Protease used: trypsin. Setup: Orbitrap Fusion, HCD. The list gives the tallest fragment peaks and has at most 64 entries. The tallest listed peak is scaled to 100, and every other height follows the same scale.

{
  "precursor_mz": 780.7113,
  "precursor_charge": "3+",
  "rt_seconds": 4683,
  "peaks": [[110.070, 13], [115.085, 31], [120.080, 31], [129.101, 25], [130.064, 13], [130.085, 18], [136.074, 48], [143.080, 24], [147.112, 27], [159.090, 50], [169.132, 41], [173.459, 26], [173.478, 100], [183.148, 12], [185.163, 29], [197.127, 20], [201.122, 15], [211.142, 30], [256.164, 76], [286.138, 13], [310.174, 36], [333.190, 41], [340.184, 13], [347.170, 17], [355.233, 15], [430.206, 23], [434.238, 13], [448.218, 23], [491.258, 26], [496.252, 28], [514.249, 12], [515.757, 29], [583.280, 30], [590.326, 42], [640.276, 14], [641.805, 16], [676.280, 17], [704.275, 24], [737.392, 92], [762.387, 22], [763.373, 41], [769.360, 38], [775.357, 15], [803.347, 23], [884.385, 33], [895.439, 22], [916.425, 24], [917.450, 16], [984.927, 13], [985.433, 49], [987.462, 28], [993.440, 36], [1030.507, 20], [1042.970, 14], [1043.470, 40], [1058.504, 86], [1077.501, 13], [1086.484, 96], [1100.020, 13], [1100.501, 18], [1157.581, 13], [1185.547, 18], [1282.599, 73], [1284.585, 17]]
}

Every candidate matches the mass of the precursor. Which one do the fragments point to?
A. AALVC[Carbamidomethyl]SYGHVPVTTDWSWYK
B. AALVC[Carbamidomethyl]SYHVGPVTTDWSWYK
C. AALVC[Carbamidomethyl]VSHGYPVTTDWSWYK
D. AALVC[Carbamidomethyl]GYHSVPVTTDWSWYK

C. Matched fragment ions of the b and y series: 17 for A, 17 for B, 19 for C and 17 for D.

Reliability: near certain
Ion assignments:
y8 1086.48
b10 1058.50
b3 256.16
y10 1282.60
immonium W 159.09
y7 985.43
immonium Y 136.07
internal-PV-CO 169.13
y5 769.36
y16++ 993.44
y2 310.17
y6 884.39
a2 115.09
y4 583.28
y3 496.25
y1 147.11
y1-H2O 129.10
b2 143.08
b9++ 448.22
b9 895.44
a10 1030.51
internal-PV 197.13
y1-NH3 130.09
y9 1185.55
y10++ 641.81
b4 355.23
internal-VT 201.12
y17++ 1042.97
y16-NH3++ 984.93
immonium H 110.07
internal-PVTTD 514.25